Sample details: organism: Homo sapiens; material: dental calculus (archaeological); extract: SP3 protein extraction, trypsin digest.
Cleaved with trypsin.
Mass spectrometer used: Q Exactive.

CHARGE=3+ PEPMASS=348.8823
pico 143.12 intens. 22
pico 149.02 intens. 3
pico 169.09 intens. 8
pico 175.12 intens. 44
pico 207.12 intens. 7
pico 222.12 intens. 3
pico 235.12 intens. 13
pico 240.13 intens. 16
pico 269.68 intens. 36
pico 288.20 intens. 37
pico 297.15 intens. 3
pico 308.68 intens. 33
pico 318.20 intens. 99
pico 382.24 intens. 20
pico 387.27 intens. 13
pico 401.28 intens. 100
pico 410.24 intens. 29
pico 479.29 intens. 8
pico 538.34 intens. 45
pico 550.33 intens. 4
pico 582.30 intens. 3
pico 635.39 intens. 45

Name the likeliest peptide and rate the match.
(-17.03)-QKGLPHLLR - 99%

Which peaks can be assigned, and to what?
m/z 175.12: y_1
m/z 207.12: int. PH-CO
m/z 222.12: b_2-H2O
m/z 235.12: int. PH
m/z 240.13: b_2
m/z 269.68: y_4(2+)
m/z 288.20: y_2
m/z 297.15: b_3
m/z 318.20: y_5(2+)
m/z 382.24: a_4
m/z 401.28: y_3
m/z 410.24: b_4
m/z 538.34: y_4
m/z 635.39: y_5